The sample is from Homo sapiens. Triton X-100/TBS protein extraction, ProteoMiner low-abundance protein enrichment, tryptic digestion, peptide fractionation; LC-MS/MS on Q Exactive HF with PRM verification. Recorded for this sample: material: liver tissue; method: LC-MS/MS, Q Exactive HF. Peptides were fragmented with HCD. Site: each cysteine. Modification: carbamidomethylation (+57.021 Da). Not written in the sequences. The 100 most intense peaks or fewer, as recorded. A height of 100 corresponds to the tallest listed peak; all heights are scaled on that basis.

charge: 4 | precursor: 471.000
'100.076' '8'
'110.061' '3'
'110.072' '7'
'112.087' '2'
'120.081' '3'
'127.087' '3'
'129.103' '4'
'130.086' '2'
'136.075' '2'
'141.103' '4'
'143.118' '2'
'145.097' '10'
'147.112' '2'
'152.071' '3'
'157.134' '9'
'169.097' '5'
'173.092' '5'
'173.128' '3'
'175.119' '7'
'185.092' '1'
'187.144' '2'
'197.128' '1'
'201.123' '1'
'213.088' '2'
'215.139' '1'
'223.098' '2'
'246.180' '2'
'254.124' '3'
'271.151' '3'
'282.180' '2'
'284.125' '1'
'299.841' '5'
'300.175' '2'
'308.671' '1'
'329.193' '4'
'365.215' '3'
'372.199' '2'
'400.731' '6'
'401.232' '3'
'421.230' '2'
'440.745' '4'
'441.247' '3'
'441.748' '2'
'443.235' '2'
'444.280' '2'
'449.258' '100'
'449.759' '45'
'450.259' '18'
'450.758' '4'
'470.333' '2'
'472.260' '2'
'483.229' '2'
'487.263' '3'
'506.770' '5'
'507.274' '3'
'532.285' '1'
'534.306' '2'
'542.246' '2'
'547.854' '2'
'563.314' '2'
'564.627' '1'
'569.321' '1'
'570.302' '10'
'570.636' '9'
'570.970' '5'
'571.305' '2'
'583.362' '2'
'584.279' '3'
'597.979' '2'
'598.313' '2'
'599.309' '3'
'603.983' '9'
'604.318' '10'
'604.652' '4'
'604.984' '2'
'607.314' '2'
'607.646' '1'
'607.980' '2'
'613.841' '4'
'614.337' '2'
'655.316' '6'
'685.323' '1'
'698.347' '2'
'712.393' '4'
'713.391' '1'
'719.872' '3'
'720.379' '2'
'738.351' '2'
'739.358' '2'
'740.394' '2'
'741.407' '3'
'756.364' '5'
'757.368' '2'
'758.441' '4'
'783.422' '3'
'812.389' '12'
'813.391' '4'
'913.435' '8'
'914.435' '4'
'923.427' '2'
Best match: ATNRPDTLDPALMRPGR
Chance of being right: 99%
Alternatives: none
Mods: none | Theoretical neutral mass: 1879.9687 Da | Intensity explained: 73% | Bond coverage: 13 of 16 | Species: Homo sapiens | Order taken from the database: P5-D6, M13-R14, P15-G16
Fragment matches: 112.087 R-NH3 immonium, 141.103 internal PA-CO, 145.097 a2, 169.097 internal PA, 173.092 b2, 175.119 y1, 185.092 internal PD-CO, 187.144 internal TL-CO, 197.128 internal TL-H2O, 213.088 internal PD, 215.139 internal TL, 271.151 internal NR, 282.180 internal PAL, 284.125 internal DPA, 299.841 y8^3, 300.175 y8^3+i, 308.671 y5^2, 329.193 y3, 365.215 y6^2, 372.199 internal TNR, 400.731 y7^2, 401.232 internal LMR, 440.745 y8-NH3^2, 441.247 y8-NH3^2+i, 441.748 y8-NH3^2+2i, 443.235 b4, 449.258 y8^2, 449.759 y8^2+i, 450.259 y8^2+2i, 450.758 y8^2+3i, 483.229 internal NRPD, 506.770 y9^2, 507.274 y9^2+i, 532.285 y14^3, 542.246 internal PDTLD, 563.314 y10^2, 569.321 internal PALMR, 570.302 y15^3, 570.636 y15^3+i, 570.970 y15^3+2i, 571.305 y15^3+3i, 599.309 y5-NH3, 603.983 y16^3, 604.318 y16^3+i, 604.652 y16^3+2i, 604.984 y16^3+3i, 613.841 y11^2, 614.337 y11^2+i, 655.316 b6, 712.393 y6-NH3, 713.391 y6-NH3+i, 719.872 y13^2, 720.379 y13^2+i, 738.351 b7-H2O, 739.358 b7-H2O+i, 756.364 b7, 757.368 b7+i, 783.422 y7-NH3